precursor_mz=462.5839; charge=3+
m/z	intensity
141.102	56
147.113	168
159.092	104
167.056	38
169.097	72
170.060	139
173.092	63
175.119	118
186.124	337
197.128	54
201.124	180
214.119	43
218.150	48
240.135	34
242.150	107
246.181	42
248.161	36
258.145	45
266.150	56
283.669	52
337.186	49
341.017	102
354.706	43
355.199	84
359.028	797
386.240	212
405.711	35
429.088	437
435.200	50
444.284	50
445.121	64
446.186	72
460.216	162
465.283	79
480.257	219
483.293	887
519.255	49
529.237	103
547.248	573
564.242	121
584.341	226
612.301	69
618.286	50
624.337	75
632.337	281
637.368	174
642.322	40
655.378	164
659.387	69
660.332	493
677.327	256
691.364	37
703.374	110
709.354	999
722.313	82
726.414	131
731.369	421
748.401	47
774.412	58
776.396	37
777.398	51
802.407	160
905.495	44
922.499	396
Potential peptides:
#1 SRTDSLAATPPAAK: almost certain
Modifications: none
Matched intensity: 50%
Bonds covered: 9 of 13
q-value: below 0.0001
Protein match: Insulin receptor substrate 2 (Irs2, P81122)
Location: 339-352
Neutral mass: 1384.730 Da
Explained peaks: 141.102 int. PA-CO | 147.113 y1 | 169.097 int. PA | 173.092 int. AT | 201.124 y2-NH3 | 218.150 y2 | 240.135 int. PAA | 242.150 y5++ | 266.150 int. PPA | 283.669 y6-H2O++ | 337.186 int. PPAA | 354.706 y8-H2O++ | 355.199 y8-NH3++ | 386.240 y4 | 460.216 b4 | 483.293 y5 | 519.255 a5 | 529.237 b5-H2O | 547.248 b5 | 584.341 y6 | 632.337 a6 | 637.368 y7-H2O | 642.322 b6-H2O | 655.378 y7 | 660.332 b6 | 703.374 a7 | 726.414 y8 | 731.369 b7 | 774.412 a8 | 802.407 b8

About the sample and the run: The biological source of the sample is Mus musculus. The study identifies RNA sequence elements in mouse 3′ UTRs that direct transcripts to neurites, using a massively parallel reporter assay in neuronal cell lines. Proteins binding the identified localization elements were found by pull-down with desthiobiotinylated RNA probes from lysates of differentiated CAD or N2a cells, followed by LC-MS/MS. Sample conditions: material: RNA pull-down eluate from differentiated neuronal cell lysate; extract: desthiobiotinylated RNA affinity purification. Proteolysis: trypsin. Spectra were acquired on Q Exactive HF. Fragment peaks have been charge-reduced to 1+ wherever their charge could be determined.